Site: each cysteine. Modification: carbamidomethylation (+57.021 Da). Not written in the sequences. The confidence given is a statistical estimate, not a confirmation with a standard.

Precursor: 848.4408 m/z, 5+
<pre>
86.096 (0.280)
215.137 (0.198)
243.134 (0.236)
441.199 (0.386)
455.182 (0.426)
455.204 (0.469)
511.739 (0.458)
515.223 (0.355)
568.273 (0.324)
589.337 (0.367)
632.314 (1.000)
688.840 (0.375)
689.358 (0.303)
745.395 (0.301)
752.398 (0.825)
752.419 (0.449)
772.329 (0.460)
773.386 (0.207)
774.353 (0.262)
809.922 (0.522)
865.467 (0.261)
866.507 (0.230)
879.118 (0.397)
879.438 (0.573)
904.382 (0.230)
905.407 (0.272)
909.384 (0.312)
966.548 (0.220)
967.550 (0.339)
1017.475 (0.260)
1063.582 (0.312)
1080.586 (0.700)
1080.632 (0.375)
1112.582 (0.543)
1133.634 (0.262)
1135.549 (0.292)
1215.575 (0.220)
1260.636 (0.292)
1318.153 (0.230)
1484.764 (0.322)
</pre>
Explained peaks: 589.337 (y5); 752.398 (y6 +Y); 865.467 (y7 +L); 966.548 (y8 +T); 1080.586 (y9 +N); 515.223 (b4); 909.384 (b7 +PCH); 455.182 (b7 2+); 511.739 (b8 2+ +I); 1135.549 (b9 +I); 568.273 (b9 2+); 632.314 (b10 2+ +Q); 688.840 (b11 2+ +I); 745.395 (b12 2+ +L); 809.922 (b13 2+ +E); 1260.636 (b21 2+); 1318.153 (b22 2+ +D); 86.096 (imm L/I)
Top hit: DRNEPCHIIQILEIMSAVRDEDPLELANTLYNNTIK
Match probability: 90%
Formula: C182H297N51O61S2
From protein: Deoxyribonuclease TATDN1 (TATDN1, Q6P1N9)
Position in protein: 256-291
Precursor neutral mass: 4237.168 Da

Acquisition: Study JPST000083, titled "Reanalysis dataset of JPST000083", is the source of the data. The biological source of the sample is Homo sapiens. Recorded for this sample: strain: 414C2 induced pluripotent stem cell line; material: cells. The enzyme used for digestion was trypsin. Data were collected on TripleTOF 5600.